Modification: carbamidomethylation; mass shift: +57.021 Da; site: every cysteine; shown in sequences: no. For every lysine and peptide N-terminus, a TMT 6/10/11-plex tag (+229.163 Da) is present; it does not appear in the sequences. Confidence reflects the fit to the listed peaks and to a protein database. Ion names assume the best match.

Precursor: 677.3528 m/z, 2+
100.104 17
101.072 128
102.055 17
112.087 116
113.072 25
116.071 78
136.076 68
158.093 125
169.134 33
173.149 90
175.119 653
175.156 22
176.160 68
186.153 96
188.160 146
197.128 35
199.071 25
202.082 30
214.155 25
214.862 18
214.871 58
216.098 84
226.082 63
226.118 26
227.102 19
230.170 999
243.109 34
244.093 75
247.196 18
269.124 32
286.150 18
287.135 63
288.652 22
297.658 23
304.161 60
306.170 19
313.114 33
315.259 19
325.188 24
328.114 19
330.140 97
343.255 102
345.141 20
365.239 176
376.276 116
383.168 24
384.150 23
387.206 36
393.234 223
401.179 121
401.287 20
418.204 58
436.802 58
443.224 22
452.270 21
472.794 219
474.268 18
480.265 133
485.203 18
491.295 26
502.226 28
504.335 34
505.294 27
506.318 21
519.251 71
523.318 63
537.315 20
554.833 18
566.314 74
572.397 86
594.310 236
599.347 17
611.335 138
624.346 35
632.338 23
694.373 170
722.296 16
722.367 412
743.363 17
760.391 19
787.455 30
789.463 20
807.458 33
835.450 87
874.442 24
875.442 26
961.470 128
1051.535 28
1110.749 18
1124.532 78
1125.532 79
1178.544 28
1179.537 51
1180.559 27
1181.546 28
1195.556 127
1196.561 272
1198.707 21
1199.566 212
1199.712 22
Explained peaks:
y1 +R	175.119
y2 +E	304.161
y3 +N	418.204
y4 +T	519.251
y5 +I	632.338
y6 +Q	760.391
y7 +N	874.442
y8 +S	961.470
b1 +Y	393.234
b2 +S	480.265
b3 +N	594.310
b4 +Q	722.367
b5 +I	835.450
y1-NH3	158.093
y2-H2O	286.150
y2-NH3	287.135
y3-NH3	401.179
y4-NH3	502.226
y6-NH3	743.363
a1	365.239
a2	452.270
a3	566.314
a4	694.373
a5	807.458
int(SNQ)	330.140
int(TNE)	345.141
int(SNQI)	443.224
immonium Q	101.072
immonium E	102.055
immonium R-NH3	112.087
immonium Y	136.076
tag ion	230.170
y7 isotope	875.442
What it could be:
* YSNQITNER, very strong
Chemical formula: C54[13C]4H93N16[15N]O20 | Calculated mass: 1352.6887 Da | Share of listed intensity explained: 56% | Bond coverage: 8 of 8 | Protein match: Nebulin-related-anchoring protein (Nrap, Q80XB4) | Residues: 1224-1232 | Neutral mass: 1352.691 Da | Residues whose order the peaks leave open: none

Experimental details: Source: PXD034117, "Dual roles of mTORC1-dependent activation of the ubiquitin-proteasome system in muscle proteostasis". Organism: Mus musculus. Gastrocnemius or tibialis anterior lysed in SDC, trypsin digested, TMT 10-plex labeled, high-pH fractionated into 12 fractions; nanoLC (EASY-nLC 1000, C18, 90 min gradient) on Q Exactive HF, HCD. The enzyme used for digestion was trypsin. Acquisition was done on Q Exactive HF.